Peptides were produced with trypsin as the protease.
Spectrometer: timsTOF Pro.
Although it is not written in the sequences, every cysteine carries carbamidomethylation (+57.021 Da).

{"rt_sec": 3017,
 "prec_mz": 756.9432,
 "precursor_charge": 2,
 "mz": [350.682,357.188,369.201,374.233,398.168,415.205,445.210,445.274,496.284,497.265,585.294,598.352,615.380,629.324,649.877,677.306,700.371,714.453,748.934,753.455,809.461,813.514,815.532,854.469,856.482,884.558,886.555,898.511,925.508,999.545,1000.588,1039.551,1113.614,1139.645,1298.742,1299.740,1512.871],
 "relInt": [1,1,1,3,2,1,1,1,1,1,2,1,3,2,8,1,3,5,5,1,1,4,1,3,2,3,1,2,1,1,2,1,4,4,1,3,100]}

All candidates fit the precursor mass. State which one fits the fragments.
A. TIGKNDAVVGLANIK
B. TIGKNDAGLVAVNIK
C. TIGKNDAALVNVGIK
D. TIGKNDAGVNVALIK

Answer A: TIGKNDAVVGLANIK.

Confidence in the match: 0.99
What each peak is:
1512.871: parent
649.877: y(13)++
714.453: y(7)
1139.645: b(12)
813.514: y(8)
1113.614: y(11)
615.380: y(6)
700.371: b(7)
374.233: y(3)
884.558: y(9)
898.511: b(9)
629.324: b(6)
497.265: b(5)-NH3
350.682: b(7)++
496.284: b(5)-H2O
445.274: y(4)
1298.742: y(13)
598.352: y(6)-NH3